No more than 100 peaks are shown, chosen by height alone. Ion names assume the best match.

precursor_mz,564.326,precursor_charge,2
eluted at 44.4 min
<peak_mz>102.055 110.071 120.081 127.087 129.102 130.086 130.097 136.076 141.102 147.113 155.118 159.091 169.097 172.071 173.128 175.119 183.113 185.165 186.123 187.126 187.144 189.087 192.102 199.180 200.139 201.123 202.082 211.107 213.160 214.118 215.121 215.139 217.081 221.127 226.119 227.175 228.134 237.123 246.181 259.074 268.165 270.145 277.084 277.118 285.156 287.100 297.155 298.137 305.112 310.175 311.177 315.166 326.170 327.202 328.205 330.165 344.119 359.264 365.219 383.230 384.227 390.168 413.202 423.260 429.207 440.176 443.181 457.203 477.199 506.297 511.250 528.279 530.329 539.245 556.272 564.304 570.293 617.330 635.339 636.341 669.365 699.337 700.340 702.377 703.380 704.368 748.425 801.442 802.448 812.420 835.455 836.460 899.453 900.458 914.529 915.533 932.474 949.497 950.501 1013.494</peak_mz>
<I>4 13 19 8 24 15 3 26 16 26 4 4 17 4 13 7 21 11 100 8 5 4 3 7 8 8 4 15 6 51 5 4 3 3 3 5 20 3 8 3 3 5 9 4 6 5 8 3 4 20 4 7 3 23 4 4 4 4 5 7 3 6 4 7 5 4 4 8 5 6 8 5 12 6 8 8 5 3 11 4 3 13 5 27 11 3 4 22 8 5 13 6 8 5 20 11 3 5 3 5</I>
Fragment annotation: 147.113 y1 +K | 246.181 y2 +V | 359.264 y3 +I | 530.329 y5 +GN | 702.377 y7 +GD | 801.442 y8 +V | 914.529 y9 +L | 214.118 b2 +NV | 327.202 b3 +L | 129.102 y1-H2O | 130.086 y1-NH3 | 310.175 b3-NH3 | 186.123 a2 | 285.156 int. GNI | 287.100 int. DGN | 344.119 int. GDGN | 187.126 a2 isotope | 215.121 b2 isotope | 311.177 b3-NH3 isotope | 328.205 b3 isotope | 703.380 y7 isotope | 802.448 y8 isotope | 915.533 y9 isotope
Peptide candidates: {"NVLVGDGNIVK": "99%"}
Formula: C49H86N14O16 | Calculated mass: 1126.6346 Da | Share of listed intensity explained: 44% | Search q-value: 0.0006 | Organism: Drosophila melanogaster | Neutral mass: 1126.637 Da | Order not shown by the fragments: N1-V2, G5-D6, G7-N8

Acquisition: Species sampled: Drosophila melanogaster. Enzyme used for proteolysis: trypsin. Spectra were recorded on Q Exactive using HCD fragmentation.